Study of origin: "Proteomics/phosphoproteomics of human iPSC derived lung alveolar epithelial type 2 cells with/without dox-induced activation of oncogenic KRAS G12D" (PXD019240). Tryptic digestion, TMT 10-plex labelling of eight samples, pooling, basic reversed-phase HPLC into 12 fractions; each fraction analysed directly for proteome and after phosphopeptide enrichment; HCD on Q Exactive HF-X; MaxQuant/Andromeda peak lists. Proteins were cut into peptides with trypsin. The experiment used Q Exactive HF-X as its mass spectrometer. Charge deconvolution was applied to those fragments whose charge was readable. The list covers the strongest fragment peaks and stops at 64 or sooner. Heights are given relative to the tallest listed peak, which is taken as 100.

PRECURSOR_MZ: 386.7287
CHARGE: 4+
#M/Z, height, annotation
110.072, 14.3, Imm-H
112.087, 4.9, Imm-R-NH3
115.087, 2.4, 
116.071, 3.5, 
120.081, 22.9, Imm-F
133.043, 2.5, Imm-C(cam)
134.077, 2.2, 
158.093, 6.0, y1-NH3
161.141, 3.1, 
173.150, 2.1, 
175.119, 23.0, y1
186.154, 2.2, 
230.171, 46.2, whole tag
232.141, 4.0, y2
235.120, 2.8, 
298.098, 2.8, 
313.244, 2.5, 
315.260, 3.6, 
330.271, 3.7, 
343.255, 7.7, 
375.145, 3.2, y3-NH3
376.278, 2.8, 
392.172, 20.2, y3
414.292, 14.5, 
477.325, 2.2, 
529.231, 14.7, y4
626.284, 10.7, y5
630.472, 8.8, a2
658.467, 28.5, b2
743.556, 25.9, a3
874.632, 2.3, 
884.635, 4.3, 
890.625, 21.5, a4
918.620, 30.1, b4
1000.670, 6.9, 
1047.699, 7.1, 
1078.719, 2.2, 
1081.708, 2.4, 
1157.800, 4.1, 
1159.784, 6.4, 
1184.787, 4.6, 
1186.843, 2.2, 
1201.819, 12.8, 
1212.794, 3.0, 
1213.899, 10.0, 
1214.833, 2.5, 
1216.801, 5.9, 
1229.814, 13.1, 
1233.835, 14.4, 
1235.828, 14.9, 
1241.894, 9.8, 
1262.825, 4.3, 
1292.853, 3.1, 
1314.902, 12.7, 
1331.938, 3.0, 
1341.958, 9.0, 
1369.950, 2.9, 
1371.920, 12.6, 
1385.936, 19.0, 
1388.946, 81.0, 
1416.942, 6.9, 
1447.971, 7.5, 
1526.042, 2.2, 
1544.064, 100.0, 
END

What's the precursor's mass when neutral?
1542.886 Da. Working: subtract the proton mass 1.00728 from the m/z, then multiply by 4.

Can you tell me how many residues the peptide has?
9 residues in total.

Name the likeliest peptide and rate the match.
[+229.1629]-AK[+229.1629]LFPHC[+57.0215]GR (confidence 99%)